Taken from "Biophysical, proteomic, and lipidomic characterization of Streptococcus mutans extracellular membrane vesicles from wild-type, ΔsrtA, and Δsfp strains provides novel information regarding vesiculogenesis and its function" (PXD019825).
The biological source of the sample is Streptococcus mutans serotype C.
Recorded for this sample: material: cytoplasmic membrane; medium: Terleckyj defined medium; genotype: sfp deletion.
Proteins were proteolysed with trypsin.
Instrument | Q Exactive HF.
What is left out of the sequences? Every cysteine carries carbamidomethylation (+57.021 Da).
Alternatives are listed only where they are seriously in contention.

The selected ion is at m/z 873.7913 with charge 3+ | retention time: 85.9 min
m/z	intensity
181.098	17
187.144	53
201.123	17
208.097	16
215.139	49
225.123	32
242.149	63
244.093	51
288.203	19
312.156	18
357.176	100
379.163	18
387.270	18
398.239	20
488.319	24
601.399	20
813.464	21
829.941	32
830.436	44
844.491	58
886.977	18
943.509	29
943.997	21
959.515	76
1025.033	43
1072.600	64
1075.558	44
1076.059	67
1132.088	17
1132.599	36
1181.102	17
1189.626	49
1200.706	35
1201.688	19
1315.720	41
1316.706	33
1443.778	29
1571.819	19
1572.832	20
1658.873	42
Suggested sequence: IQDLTYNLSQQDKIDNELTVIR - confident
Mods: none | Chemical formula: C113H187N31O40 | Theoretical neutral mass: 2618.3552 Da | Explained intensity: 87% | Bonds covered: 17 of 21 | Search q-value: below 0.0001 | Organism: Streptococcus mutans | Neutral mass: 2618.352 Da | Order not fixed by the main ion series: I1-Q2, N7-L8, N16-E17, I21-R22
What each peak is: 187.144: internal-LT-CO; 201.123: internal-LS; 215.139: internal-LT; 225.123: b2-NH3; 242.149: b2; 244.093: internal-QD; 288.203: y2; 357.176: b3; 379.163: internal-TYN; 387.270: y3; 488.319: y4; 601.399: y5; 829.941: y14^2; 830.436: y14^2+i; 844.491: y7; 943.509: y16^2; 959.515: y8; 1025.033: y17^2; 1072.600: y9; 1075.558: y18^2; 1076.059: y18^2+i; 1132.088: y19^2; 1132.599: y19^2+i; 1181.102: y20-NH3^2; 1189.626: y20^2; 1200.706: y10; 1315.720: y11; 1443.778: y12; 1571.819: y13; 1572.832: y13+i; 1658.873: y14